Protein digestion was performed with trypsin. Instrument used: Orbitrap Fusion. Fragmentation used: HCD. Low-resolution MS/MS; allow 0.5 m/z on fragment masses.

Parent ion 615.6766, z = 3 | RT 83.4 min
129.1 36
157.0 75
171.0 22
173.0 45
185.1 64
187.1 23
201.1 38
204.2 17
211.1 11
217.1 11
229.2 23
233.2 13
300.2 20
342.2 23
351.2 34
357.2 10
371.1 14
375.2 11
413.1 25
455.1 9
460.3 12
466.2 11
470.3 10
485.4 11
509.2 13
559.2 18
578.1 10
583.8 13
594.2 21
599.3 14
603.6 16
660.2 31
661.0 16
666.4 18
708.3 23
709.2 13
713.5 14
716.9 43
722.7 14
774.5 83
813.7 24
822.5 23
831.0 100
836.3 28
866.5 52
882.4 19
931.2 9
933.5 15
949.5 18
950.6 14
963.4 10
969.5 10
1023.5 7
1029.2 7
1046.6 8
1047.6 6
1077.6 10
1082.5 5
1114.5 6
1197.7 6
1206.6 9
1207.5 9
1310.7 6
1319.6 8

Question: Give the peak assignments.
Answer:
* 204.2 = y(2) +GK
* 351.2 = y(3) +F
* 466.2 = y(4) +D
* 594.2 = y(6) +GA
* 708.3 = y(7) +N
* 836.3 = y(8) +K
* 949.5 = y(9) +I
* 1077.6 = y(10) +Q
* 1206.6 = y(11) +E
* 1319.6 = y(12) +L
* 660.2 = y(12)++
* 716.9 = y(13)++ +L
* 774.5 = y(14)++ +D
* 831.0 = y(15)++ +L
* 866.5 = y(16)++ +A
* 578.1 = y(16)+++
* 185.1 = b(2) +LA
* 413.1 = b(4) +LD
* 129.1 = y(1)-H2O
* 187.1 = y(2)-NH3
* 157.0 = a(2)
* 709.2 = y(7) iso1
* 950.6 = y(9) iso1

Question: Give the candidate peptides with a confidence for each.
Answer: LALDLLEQIKNGADFGK
Estimated probability: 99%

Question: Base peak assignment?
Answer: That's y(15)++ at m/z 831.0, in other words the last 15 residues (LDLLEQIKNGADFGK), charge 2+.

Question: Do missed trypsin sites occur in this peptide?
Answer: The chain stayed uncut after K10, which makes 1.